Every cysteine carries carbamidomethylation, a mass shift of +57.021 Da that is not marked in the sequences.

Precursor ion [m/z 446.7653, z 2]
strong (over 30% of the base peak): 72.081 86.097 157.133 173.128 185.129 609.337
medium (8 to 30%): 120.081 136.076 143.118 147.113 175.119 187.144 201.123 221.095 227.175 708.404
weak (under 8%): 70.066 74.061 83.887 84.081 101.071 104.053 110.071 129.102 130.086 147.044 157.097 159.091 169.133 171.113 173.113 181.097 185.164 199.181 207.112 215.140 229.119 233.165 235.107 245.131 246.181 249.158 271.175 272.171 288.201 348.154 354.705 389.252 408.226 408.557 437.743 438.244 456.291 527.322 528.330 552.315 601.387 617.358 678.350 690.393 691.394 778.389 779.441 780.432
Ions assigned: 86.097 -> immonium L/I, 185.129 -> b2, 157.133 -> a2, 72.081 -> immonium V, 609.337 -> y5, 136.076 -> immonium Y, 708.404 -> y6, 143.118 -> AV-CO internal, 187.144 -> TL-CO internal, 175.119 -> y1, 215.140 -> TL internal, 171.113 -> AV internal, 552.315 -> y4, 129.102 -> VG-CO internal, 779.441 -> y7, 389.252 -> y3, 157.097 -> VG internal, 74.061 -> immonium T, 288.201 -> y2, 354.705 -> y6^2, 690.393 -> y6-H2O, 271.175 -> y2-NH3
Best match: LAVGYTLR, 99%
Modified residues: none
Formula: C41H69N11O11
Error: -2.0 ppm
Cleavages seen: 7 of 7
Protein: Adenylosuccinate synthetase (PSYICH_LOCUS11060, A0A9P0CX26)
Residues: 365-372
Precursor neutral mass: 891.516 Da
Order not fixed by the main ion series: none

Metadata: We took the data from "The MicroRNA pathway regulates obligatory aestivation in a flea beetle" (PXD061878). Species sampled: Psylliodes chrysocephalus. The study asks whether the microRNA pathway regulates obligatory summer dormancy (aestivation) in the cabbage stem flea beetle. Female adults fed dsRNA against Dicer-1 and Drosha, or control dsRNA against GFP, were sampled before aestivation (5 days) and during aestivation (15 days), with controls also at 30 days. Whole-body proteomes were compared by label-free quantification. Recorded for this sample: material: whole body, adult females (pool of 4). The proteins underwent trypsin digestion. Acquisition details: instrument Q Exactive, fragmentation HCD.